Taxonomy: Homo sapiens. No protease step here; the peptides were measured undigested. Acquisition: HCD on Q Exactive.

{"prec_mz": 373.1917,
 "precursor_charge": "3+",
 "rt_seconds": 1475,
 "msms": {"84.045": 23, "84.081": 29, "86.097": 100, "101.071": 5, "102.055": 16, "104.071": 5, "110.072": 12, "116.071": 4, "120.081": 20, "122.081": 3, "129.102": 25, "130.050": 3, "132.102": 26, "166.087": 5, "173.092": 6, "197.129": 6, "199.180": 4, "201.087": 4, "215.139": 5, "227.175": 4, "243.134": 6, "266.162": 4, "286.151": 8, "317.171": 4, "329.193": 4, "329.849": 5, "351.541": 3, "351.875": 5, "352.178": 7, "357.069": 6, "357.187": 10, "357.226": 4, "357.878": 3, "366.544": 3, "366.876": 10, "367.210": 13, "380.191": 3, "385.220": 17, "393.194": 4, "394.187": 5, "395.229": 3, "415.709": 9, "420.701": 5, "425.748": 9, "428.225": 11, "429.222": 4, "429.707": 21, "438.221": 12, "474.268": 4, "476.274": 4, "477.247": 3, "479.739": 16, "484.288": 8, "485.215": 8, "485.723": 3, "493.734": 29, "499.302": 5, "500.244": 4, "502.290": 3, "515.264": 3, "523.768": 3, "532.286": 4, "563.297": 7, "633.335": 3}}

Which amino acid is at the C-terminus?
Leucine or isoleucine, i.e. L/I.

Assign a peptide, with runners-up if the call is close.
- AERSAEEGRL - 95%

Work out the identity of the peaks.
| m/z | ion |
|---|---|
| 84.045 | imm(E-H2O) |
| 86.097 | imm(L/I) |
| 102.055 | imm(E) |
| 132.102 | y1+ |
| 173.092 | a2+ |
| 201.087 | b2+ |
| 329.193 | a3+ |
| 357.187 | b3+ |
| 474.268 | y4+ |
| 485.215 | b9-NH3++ |
| 493.734 | b9++ |
| 515.264 | b5+ |
| 523.768 | y9++ |
Likely also present: REVVTHKTF, 3+, precursor 372.88. Ions: y1+ 166.087, b2+ 286.151, b3+ 385.220, y3+ 395.229, b4+ 484.288, y4+ 532.286, y5+ 633.335